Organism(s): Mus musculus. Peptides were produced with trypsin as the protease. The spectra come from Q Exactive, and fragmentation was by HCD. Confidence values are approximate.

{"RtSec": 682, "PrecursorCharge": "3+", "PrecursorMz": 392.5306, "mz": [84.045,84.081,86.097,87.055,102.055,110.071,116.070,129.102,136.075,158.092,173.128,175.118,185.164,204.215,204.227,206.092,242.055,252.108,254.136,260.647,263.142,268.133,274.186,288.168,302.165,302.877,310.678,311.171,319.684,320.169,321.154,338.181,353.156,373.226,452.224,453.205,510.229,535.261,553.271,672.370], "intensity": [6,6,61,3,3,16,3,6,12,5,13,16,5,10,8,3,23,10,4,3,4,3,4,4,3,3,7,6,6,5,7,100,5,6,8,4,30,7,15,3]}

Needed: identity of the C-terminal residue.
R, that is, arginine.

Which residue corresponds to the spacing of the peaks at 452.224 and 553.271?
Taking the difference yields 101.047, in agreement with threonine (T), residue mass 101.048.

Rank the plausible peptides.
- SIHNTIGDYR (99%)

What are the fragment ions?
{"imm(L/I)": 86.097, "imm(N)": 87.055, "imm(H)": 110.071, "imm(Y)": 136.075, "y1-NH3": 158.092, "a2": 173.128, "y1": 175.118, "HN internal": 252.108, "b5-H2O 2+": 268.133, "b3-H2O": 320.169, "y2-NH3": 321.154, "b3": 338.181, "HNT internal": 353.156, "b4": 452.224, "y3": 453.205, "y4": 510.229, "b5-H2O": 535.261, "b5": 553.271}

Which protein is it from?
Desmoplakin (Dsp, E9Q557), residues 235 to 244.

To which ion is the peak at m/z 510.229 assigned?
The peak at m/z 510.229 belongs to y4, i.e. the last 4 residues (GDYR), charge 1+.

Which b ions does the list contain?
b3, b4 and b5.